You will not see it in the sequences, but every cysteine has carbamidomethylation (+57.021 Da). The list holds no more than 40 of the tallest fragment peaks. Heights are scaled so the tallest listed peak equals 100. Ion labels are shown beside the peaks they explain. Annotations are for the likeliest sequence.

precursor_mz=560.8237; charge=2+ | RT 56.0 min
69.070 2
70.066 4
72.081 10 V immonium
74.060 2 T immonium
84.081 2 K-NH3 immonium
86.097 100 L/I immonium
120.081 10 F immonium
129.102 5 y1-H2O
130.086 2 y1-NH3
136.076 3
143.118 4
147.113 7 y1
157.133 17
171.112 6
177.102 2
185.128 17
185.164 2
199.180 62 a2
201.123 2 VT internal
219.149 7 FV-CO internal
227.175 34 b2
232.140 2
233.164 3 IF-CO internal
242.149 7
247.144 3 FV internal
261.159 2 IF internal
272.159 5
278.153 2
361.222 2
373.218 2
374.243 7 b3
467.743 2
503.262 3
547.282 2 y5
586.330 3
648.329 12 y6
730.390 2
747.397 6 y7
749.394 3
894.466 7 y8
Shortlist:
- IIFVTNNATK, 0.99
PTMs: none; Mass error: +3.6 ppm; Intensity explained: 76%

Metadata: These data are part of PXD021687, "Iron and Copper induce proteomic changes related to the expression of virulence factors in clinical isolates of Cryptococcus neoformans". The sample is from Cryptococcus neoformans VNI. Recorded for this sample: strain: clinical isolate 2807 (VNI); material: cytoplasmic protein extract of yeast cells; medium: minimal medium. Cleaved with trypsin. Mass spectrometer: Q Exactive HF.